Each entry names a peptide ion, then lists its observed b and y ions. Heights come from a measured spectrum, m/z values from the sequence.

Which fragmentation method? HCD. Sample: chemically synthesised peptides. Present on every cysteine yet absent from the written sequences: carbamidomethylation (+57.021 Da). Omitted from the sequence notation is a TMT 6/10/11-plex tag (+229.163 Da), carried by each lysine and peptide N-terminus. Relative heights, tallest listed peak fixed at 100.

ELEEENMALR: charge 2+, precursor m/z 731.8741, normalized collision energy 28
(175.119) 100 [y(1)] / (288.203) 21 [y(2)]
(359.213) 76 [b(1)] / (472.297) 32 [b(2)]
(601.339) 40 [b(3)] / (604.324) 40 [y(5)]
(730.382) 43 [b(4)] / (733.366) 88 [y(6)]
(859.425) 39 [b(5)] / (862.409) 27 [y(7)]
(973.468) 35 [b(6)] / (991.451) 15 [y(8)]
(1104.535) 46 [y(9)] / (1175.545) 29 [b(8)]
(1288.629) 32 [b(9)]

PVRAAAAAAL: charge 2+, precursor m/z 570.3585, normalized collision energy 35
(132.102) 19 [y(1)] / (203.139) 25 [y(2)]
(274.176) 2 [y(3)] / (327.223) 1 [b(1)]
(362.737) 3 [b(5)++] / (398.256) 14 [b(6)++]
(426.291) 3 [b(2)] / (433.774) 41 [b(7)++]
(469.293) 100 [b(8)++] / (504.811) 85 [b(9)++]
(582.393) 2 [b(3)] / (653.430) 1 [b(4)]
(714.426) 2 [y(8)] / (724.467) 2 [b(5)]
(795.504) 5 [b(6)] / (813.494) 2 [y(9)]
(866.541) 15 [b(7)] / (937.578) 20 [b(8)]
(1008.615) 8 [b(9)]

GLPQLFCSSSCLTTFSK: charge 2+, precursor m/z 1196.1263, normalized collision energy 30
(287.192) 25 [b(1)] / (376.276) 27 [y(1)]
(400.276) 100 [b(2)] / (463.308) 31 [y(2)]
(497.328) 4 [b(3)] / (610.376) 22 [y(3)]
(625.387) 29 [b(4)] / (711.424) 24 [y(4)]
(738.471) 37 [b(5)] / (812.472) 22 [y(5)]
(885.540) 29 [b(6)] / (925.556) 10 [y(6)]
(996.492) 26 [y(15)++] / (1045.570) 13 [b(7)]
(1053.034) 6 [y(16)++] / (1085.586) 10 [y(7)]
(1132.602) 8 [b(8)] / (1172.618) 15 [y(8)]
(1219.634) 6 [b(9)] / (1259.650) 15 [y(9)]
(1306.666) 3 [b(10)] / (1346.682) 22 [y(10)]
(1466.697) 4 [b(11)] / (1506.713) 30 [y(11)]
(1579.781) 6 [b(12)] / (1653.781) 27 [y(12)]
(1680.829) 7 [b(13)] / (1766.865) 9 [y(13)]
(1781.876) 3 [b(14)] / (1991.977) 20 [y(15)]

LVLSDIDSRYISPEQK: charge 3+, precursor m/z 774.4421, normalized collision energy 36
(343.254) 26 [b(1)] / (365.718) 4 [y(4)++]
(376.276) 20 [y(1)] / (409.234) 6 [y(5)++]
(442.323) 20 [b(2)] / (504.334) 10 [y(2)]
(555.407) 10 [b(3)] / (614.859) 7 [b(9)++]
(625.359) 2 [y(8)++] / (633.377) 3 [y(3)]
(642.439) 4 [b(4)] / (668.875) 100 [y(9)++]
(696.390) 2 [b(10)++] / (726.388) 2 [y(10)++]
(730.430) 43 [y(4)] / (757.466) 27 [b(5)]
(782.930) 21 [y(11)++] / (796.448) 4 [b(12)++]
(817.462) 22 [y(5)] / (870.550) 6 [b(6)]
(883.960) 7 [y(13)++] / (909.496) 4 [b(14)++]
(930.546) 7 [y(6)] / (940.502) 10 [y(14)++]
(973.525) 14 [b(15)++] / (985.577) 37 [b(7)]
(990.036) 13 [y(15)++] / (1072.609) 9 [b(8)]
(1093.609) 8 [y(7)] / (1391.773) 4 [b(10)]

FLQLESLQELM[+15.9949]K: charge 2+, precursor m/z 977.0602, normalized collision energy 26
(376.276) 64 [y(1)] / (377.239) 72 [b(1)]
(490.323) 78 [b(2)] / (523.311) 43 [y(2)]
(618.381) 90 [b(3)] / (636.395) 48 [y(3)]
(731.465) 76 [b(4)] / (765.438) 38 [y(4)]
(860.508) 100 [b(5)] / (893.496) 61 [y(5)]
(947.540) 38 [b(6)] / (1006.580) 25 [y(6)]
(1060.624) 57 [b(7)] / (1093.612) 79 [y(7)]
(1188.683) 37 [b(8)] / (1222.655) 69 [y(8)]
(1317.725) 56 [b(9)] / (1335.739) 58 [y(9)]
(1430.809) 41 [b(10)] / (1463.798) 40 [y(10)]
(1576.882) 34 [y(11)] / (1577.845) 34 [b(11)]

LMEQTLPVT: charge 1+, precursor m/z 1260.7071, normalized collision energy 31
(316.187) 3 [y(3)] / (343.254) 33 [b(1)]
(474.295) 14 [b(2)] / (603.337) 32 [b(3)]
(731.396) 52 [b(4)] / (832.444) 100 [b(5)]
(945.528) 75 [b(6)] / (1042.580) 6 [b(7)]
(1141.649) 14 [b(8)]